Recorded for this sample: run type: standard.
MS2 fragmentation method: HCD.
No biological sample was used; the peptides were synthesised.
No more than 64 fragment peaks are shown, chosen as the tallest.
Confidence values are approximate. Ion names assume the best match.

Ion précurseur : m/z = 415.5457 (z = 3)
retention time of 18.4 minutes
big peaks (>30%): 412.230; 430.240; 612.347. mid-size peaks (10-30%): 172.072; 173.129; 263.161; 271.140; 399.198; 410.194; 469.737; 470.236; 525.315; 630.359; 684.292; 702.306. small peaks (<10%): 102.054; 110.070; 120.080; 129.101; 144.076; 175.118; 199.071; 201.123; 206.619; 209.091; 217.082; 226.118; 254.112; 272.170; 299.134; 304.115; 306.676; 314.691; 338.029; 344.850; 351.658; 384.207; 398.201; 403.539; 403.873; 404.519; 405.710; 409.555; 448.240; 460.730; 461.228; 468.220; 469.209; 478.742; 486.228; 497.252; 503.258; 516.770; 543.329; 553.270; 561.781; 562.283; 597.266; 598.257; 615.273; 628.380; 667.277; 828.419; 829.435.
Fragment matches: 102.05 immonium E | 144.08 a2 | 172.07 b2 | 173.13 int(SL-28) | 175.12 y1 | 199.07 int(SE-18) | 201.12 int(SL) | 206.62 y4-18^2+ | 217.08 int(SE) | 254.11 b3-17 | 263.16 y5-18^2+ | 271.14 b3 | 272.17 y2 | 304.12 int(SES) | 306.68 y6-18^2+ | 399.20 b4 | 412.23 y4-18 | 430.24 y4 | 468.22 b5-18 | 469.21 b5-17 | 478.74 y9-18^2+ | 486.23 b5 | 525.32 y5-18 | 543.33 y5 | 597.27 b6-18 | 612.35 y6-18 | 615.27 b6 | 630.36 y6 | 684.29 b7-18 | 702.31 b7 | 828.42 y8-18
Putative peptide: NGVQSESLGTPR (confidence 99%)
Modified residues: none
Calculated mass: 1243.6157 Da
Bond coverage: 9 of 11
Precursor neutral mass: 1243.615 Da
Order taken from the database: N1-G2, G9-T10